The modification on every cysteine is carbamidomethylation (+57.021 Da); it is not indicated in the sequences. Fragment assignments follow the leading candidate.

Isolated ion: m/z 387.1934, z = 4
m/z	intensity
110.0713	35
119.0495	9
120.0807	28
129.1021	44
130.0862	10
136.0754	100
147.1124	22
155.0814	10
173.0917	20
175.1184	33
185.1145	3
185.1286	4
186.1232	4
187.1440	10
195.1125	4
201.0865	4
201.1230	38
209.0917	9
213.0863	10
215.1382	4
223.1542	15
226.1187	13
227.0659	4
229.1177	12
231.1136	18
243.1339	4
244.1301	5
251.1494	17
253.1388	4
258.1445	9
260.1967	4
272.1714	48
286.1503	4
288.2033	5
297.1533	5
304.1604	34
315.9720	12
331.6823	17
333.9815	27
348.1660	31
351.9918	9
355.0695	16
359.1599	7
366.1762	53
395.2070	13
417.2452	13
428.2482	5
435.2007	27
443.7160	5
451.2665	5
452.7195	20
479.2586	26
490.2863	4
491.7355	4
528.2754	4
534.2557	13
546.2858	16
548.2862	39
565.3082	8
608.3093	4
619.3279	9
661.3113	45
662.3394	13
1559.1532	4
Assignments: 175.12 [y1], 304.16 [y2], 417.25 [y3], 546.29 [y4], 661.31 [y5], 395.21 [y6^2+], 452.72 [y7^2+], 534.26 [y8^2+], 251.15 [b2], 366.18 [b3], 479.26 [b4], 286.15 [y2-H2O], 528.28 [y4-H2O], 443.72 [y7-H2O^2+], 348.17 [b3-H2O], 491.74 [b8-H2O^2+], 223.15 [a2], 451.27 [a4], 201.12 [int. ID-CO], 215.14 [int. EI-CO], 229.12 [int. ID], 243.13 [int. EI], 244.13 [int. DK], 110.07 [imm(H)], 136.08 [imm(Y)]
Best candidate: HIDLYDKDEIER, almost certain, 99%
Modifications: none
Calculated monoisotopic mass: 1544.7471 Da
Intensity explained: 52%
Cleavages seen: 10 of 11
Organism: Homo sapiens
Observed mass: 1544.744 Da
Order taken from the database: H1-I2

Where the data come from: The biological source of the sample is Homo sapiens. Sample conditions: strain: K562; treatment: none (nuclear proteome); extract: nuclear extract, FASP digest; method: label-free, SAX fractionation; fraction: SAX pH 4. The proteins had been digested by trypsin. The peptide ions were fragmented by HCD.